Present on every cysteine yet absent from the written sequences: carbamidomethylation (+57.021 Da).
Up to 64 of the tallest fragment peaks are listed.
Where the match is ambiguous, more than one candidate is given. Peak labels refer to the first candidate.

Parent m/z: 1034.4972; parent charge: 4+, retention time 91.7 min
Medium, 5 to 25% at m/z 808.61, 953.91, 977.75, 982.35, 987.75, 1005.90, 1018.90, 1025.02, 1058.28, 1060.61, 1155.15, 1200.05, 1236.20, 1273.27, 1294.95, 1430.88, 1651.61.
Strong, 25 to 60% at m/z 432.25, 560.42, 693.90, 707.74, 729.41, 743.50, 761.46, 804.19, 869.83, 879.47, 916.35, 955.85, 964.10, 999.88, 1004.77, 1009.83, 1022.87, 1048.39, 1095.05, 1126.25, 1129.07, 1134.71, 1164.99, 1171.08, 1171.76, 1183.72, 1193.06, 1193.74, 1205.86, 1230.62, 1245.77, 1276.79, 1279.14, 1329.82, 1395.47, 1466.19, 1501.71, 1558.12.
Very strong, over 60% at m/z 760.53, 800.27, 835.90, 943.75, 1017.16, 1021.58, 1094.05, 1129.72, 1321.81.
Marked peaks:
| m/z | ion |
|---|---|
| 432.25 | y3 |
| 560.42 | y4 |
| 743.50 | b12(2+) or y6-17 |
| 760.53 | y6 |
| 761.46 | y6+i |
| 800.27 | b13(2+) |
| 943.75 | b16(2+) |
| 953.91 | b26(3+) |
| 977.75 | b27(3+) |
| 1021.58 | y8 |
| 1025.02 | y19(2+) |
| 1129.07 | b20(2+) |
| 1134.71 | y9 |
| 1155.15 | b32(3+) |
| 1164.99 | b21(2+) |
| 1205.86 | y10 |
| 1276.79 | y11 |
| 1294.95 | b23(2+) |
| 1466.19 | b27(2+) |
| 1501.71 | b28(2+) |
| 1558.12 | b29(2+) |
Proposed peptide: HLYAQHPYAWFAIASESNVAAMESLAAALNM[Oxidation]SIQQER
ID confidence: confident
Other candidates: nothing close
Modified residues: oxidation on M31; Formula: C183H276N50O56S2; Error: -3.2 ppm; Species: Trypanosoma brucei

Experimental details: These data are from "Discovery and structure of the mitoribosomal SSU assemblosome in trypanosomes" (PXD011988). Taxonomy: Trypanosoma brucei brucei TREU927. Sample details: strain: TREU927; material: affinity-purified mitoribosomal small subunit assembly intermediate. The digesting enzyme was trypsin. Instrument of acquisition: LTQ Orbitrap Elite. Fragments were measured at unit resolution, so match them within 0.5 m/z.